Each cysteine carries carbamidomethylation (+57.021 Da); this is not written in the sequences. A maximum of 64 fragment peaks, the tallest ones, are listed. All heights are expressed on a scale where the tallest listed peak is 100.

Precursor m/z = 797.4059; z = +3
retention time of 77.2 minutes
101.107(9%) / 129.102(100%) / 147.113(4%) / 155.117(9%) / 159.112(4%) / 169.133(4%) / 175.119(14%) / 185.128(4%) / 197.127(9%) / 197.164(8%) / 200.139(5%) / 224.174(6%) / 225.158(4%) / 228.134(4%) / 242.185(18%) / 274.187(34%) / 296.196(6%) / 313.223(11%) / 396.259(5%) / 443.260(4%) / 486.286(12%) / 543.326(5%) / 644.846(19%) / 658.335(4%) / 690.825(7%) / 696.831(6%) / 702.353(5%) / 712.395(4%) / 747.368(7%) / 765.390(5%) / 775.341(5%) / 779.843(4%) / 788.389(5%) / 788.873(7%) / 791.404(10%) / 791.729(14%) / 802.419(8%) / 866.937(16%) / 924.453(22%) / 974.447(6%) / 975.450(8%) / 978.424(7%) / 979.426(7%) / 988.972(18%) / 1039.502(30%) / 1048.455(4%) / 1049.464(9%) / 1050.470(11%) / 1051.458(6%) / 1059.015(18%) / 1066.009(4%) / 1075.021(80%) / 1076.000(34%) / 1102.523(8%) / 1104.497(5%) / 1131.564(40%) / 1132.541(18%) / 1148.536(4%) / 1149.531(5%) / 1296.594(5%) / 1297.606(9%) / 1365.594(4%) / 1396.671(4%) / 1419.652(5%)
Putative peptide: KLATEDESIDTTDEIGRLEVR 0.99
Mods: none
Formula: C99H168N28O40
Theoretical neutral mass: 2389.1973 Da
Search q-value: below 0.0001
Observed mass: 2389.196 Da
Stretches of unproven order: S8-I9, T11-D13, E14-E19
Interpreted peaks: 175.119 (y_1) | 274.187 (y_2) | 486.286 (y_8++) | 644.846 (y_11++) | 702.353 (y_12++) | 802.419 (y_14++) | 866.937 (y_15++) | 924.453 (y_16++) | 988.972 (y_17++) | 1039.502 (y_18++) | 1075.021 (y_19++) | 1131.564 (y_20++) | 242.185 (b_2) | 313.223 (b_3) | 658.335 (b_6) | 1102.523 (b_10) | 1419.652 (b_13) | 1059.015 (b_19++) | 1066.009 (y_19-H2O++) | 224.174 (b_2-H2O) | 225.158 (b_2-NH3) | 296.196 (b_3-NH3) | 396.259 (b_4-H2O) | 101.107 (a_1) | 791.404 (parent-H2O+++) | 791.729 (parent-NH3+++) | 185.128 (int. LA)

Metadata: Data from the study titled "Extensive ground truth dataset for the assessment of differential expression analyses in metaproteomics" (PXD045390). Proteins were cut into peptides with trypsin. Acquisition details: instrument Orbitrap Exploris 480, fragmentation HCD.